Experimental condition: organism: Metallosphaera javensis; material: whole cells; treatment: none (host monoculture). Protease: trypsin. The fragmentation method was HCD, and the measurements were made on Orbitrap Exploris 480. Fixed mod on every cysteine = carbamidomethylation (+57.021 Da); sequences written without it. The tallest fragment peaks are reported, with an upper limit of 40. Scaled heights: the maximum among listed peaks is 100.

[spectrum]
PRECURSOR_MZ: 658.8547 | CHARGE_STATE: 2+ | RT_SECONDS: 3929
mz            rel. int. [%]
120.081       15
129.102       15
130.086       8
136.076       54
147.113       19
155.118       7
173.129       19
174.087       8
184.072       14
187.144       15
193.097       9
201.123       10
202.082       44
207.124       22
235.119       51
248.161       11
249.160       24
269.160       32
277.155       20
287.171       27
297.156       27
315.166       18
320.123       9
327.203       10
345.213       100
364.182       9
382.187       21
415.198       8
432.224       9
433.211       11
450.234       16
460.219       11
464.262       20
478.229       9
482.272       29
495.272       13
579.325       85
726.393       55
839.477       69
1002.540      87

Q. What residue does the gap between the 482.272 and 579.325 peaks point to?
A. The difference is 97.053, which corresponds to proline (P), residue mass 97.053.

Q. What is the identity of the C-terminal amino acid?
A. Lysine, symbol K.

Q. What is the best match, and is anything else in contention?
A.
#1 GGSLYLFPHPTK [99%]

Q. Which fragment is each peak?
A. immonium F at 120.08, y(1)-H2O at 129.10, y(1)-NH3 at 130.09, immonium Y at 136.08, y(1) at 147.11, int SL-CO at 173.13, a(3) at 174.09, b(3)-H2O at 184.07, int SL at 201.12, b(3) at 202.08, int PH-CO at 207.12, int PH at 235.12, y(2) at 248.16, int LY-CO at 249.16, int LY at 277.16, a(4) at 287.17, b(4)-H2O at 297.16, b(4) at 315.17, y(3)-H2O at 327.20, y(3) at 345.21, int FPH at 382.19, a(5) at 450.23, b(5)-H2O at 460.22, y(4)-H2O at 464.26, b(5) at 478.23, y(4) at 482.27, int LFPH at 495.27, y(5) at 579.33, y(6) at 726.39, y(7) at 839.48, y(8) at 1002.54

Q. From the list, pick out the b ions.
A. b3, b4 and b5.

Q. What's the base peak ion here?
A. Peak at m/z 345.213, assigned y(3): the last 3 residues (PTK), charge 1+.